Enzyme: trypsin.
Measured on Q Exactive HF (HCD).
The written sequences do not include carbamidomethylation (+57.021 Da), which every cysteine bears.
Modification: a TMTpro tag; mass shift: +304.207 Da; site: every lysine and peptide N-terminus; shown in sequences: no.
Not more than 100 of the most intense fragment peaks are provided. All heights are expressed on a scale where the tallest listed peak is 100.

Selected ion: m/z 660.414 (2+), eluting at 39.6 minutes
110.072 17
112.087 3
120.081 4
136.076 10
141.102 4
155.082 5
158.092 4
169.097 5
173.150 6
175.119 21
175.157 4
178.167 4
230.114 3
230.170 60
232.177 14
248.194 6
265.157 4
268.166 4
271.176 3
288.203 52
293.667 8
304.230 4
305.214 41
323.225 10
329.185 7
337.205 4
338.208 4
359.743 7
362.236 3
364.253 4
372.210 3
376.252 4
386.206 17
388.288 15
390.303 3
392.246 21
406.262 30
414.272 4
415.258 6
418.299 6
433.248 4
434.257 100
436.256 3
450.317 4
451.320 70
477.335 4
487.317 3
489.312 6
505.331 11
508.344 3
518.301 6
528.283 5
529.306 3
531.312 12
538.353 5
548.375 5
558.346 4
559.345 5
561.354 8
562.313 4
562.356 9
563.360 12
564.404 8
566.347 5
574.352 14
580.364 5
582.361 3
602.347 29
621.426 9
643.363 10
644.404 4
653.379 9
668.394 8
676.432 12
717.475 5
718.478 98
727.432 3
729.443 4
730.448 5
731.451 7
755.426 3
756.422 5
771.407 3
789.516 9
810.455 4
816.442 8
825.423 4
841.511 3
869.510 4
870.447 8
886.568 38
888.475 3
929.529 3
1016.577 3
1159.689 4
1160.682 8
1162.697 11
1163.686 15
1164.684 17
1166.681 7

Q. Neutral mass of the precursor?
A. The expression (m/z − 1.00728) × 2 evaluates to 1318.813 Da.

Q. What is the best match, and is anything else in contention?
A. EPAPGLK
How sure: high, 99%

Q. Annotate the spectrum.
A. {"451.320": "y1", "564.404": "y2", "621.426": "y3", "718.478": "y4", "359.743": "y4(2+)", "789.516": "y5", "886.568": "y6", "434.257": "b1", "531.312": "b2", "602.347": "b3", "756.422": "b5", "869.510": "b6", "406.262": "a1", "574.352": "a3", "841.511": "a6", "268.166": "internal-PGL", "436.256": "internal-PAPGL", "305.214": "cleaved tag"}

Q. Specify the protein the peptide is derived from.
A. Mitochondrial outer membrane protein porin 3 (VDAC3, Q9SMX3), residues 85 to 91 (shared; other genes: 3).